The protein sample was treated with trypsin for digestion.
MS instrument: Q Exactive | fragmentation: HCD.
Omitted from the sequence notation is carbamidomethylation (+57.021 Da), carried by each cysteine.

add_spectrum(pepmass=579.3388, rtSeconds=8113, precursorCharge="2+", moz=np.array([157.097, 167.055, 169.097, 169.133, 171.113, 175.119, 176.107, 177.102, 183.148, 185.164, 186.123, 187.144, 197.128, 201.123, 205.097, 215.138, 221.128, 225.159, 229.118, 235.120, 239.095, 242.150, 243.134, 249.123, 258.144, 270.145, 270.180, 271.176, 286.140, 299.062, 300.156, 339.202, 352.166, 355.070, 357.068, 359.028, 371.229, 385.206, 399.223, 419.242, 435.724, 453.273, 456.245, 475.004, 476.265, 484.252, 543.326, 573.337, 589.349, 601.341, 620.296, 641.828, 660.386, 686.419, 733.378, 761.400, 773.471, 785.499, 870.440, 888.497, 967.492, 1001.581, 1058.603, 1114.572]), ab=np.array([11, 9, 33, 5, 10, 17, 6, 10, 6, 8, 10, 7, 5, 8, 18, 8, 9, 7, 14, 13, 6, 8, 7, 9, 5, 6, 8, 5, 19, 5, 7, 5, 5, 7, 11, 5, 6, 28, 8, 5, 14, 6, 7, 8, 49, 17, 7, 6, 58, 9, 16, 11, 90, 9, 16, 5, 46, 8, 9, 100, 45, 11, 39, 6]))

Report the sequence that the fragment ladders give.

Neutral precursor mass: 1156.663 Da, from m/z 579.3388 at charge 2+.

y ladder from the C-terminus, baseline water + proton = 19.018:
y1 175.119: +156.101 = R
y3 419.242: +244.123 = a mass that would fit F + P, or L/I + M
y4 476.265: +57.023 = G
y5 589.349: +113.084 = L/I
y6 660.386: +71.037 = A
y7 773.471: +113.085 = L/I
y8 888.497: +115.026 = D
y9 1001.581: +113.084 = L/I
y10 1058.603: +57.022 = G
Last y -> MH+ (whole peptide): 99.07 = V

From the N-terminus, the b series, with one proton (1.007) as its origin:
b? 157.097: +156.090 = a mass that would fit R, or G + V
b? 270.180: +113.083 = L/I
b? 385.206: +115.026 = D

These steps get as far as VGLDLALG<gap 244.123>R, leaving the gaps open. L = Leu or Ile.

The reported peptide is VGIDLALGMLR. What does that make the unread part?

244.123: ML, 244.125 by calculation
Peptide mass: 1156.664 Da (calculated).

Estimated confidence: 99%
Labelled peaks:
| m/z | ion |
|---|---|
| 157.097 | b2+ |
| 171.113 | internal GI |
| 175.119 | y1+ |
| 201.123 | internal ID-CO |
| 229.118 | internal ID |
| 242.150 | internal ALG |
| 270.180 | b3+ |
| 271.176 | y2-NH3+ |
| 286.140 | internal GID |
| 300.156 | internal DLA |
| 385.206 | b4+ |
| 399.223 | internal GIDL |
| 419.242 | y3+ |
| 476.265 | y4+ |
| 589.349 | y5+ |
| 660.386 | y6+ |
| 773.471 | y7+ |
| 888.497 | y8+ |
| 1001.581 | y9+ |
| 1058.603 | y10+ |
Further peaks fit a co-eluting peptide: GVTLVIEGVLR (2+), giving b3+ 258.144, b4+ 371.229, y5+ 573.337, y6+ 686.419